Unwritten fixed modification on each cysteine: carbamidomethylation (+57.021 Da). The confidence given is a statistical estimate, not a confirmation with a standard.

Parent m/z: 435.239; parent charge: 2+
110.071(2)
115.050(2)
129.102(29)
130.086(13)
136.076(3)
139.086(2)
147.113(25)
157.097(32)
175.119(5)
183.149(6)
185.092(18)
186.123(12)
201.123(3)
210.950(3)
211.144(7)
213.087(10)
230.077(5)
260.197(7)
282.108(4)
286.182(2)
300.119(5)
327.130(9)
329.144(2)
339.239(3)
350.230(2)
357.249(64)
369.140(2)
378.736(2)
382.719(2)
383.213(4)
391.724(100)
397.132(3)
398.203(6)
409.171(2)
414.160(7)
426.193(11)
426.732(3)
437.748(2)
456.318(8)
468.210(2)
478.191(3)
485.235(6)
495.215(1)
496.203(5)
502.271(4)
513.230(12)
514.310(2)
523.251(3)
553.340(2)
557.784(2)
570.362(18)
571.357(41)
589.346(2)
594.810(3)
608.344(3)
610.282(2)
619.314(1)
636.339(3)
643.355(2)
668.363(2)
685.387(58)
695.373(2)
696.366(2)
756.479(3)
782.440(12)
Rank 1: SPDNVPLK
Reliability: 99%
PTMs: none
Elemental formula: C38H64N10O13
Theoretical neutral mass: 868.4654 Da
Neutral mass: 868.463 Da
Annotation:
| m/z | ion |
|---|---|
| 129.102 | y1-H2O |
| 130.086 | y1-NH3 |
| 147.113 | y1 |
| 157.097 | a2 |
| 183.149 | int(PL-CO) |
| 185.092 | b2 |
| 211.144 | int(PL) |
| 213.087 | int(PD) |
| 230.077 | int(DN) |
| 260.197 | y2 |
| 282.108 | b3-H2O |
| 300.119 | b3 |
| 327.130 | int(PDN) |
| 329.144 | int(DNV) |
| 339.239 | y3-H2O |
| 357.249 | y3 |
| 382.719 | y7-H2O++ |
| 383.213 | y7-NH3++ |
| 391.724 | y7++ |
| 397.132 | b4-NH3 |
| 414.160 | b4 |
| 456.318 | y4 |
| 485.235 | a5 |
| 495.215 | b5-H2O |
| 496.203 | b5-NH3 |
| 513.230 | b5 |
| 523.251 | int(PDNVP) |
| 570.362 | y5 |
| 610.282 | b6 |
| 636.339 | int(PDNVPL) |
| 668.363 | y6-NH3 |
| 685.387 | y6 |
| 782.440 | y7 |

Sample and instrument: Sample origin: Homo sapiens. For these spectra the fragmentation method was HCD.